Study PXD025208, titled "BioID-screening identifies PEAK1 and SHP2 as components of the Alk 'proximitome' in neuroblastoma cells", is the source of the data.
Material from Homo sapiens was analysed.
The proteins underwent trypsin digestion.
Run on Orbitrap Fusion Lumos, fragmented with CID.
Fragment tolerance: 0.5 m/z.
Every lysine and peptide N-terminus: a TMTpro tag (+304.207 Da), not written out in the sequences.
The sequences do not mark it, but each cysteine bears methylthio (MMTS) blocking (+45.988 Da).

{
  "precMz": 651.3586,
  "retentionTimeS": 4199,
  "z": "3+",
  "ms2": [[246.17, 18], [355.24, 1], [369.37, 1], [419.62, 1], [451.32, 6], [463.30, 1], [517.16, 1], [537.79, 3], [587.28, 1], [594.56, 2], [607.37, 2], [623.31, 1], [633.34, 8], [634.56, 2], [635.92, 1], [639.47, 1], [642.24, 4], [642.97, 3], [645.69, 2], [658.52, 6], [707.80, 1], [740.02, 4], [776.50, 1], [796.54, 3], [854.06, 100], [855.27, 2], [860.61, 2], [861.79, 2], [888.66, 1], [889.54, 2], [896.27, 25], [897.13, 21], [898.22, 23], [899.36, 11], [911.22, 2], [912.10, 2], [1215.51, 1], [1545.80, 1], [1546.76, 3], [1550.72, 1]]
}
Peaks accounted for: 246.17 = y2, 1215.51 = y10, 537.79 = b4^2+, 658.52 = b6^2+, 740.02 = b7^2+, 796.54 = b8^2+, 854.06 = b9^2+, 860.61 = y7-H2O, 645.69 = parent-H2O^3+
Suggested sequence: KTSCLQYLDAR
Estimated confidence: 0.99
Explained intensity: 51% | Backbone bonds with an ion: 6 of 10 | From protein: Protein phosphatase 1 regulatory subunit 37 (PPP1R37, O75864) | Protein's organism: Homo sapiens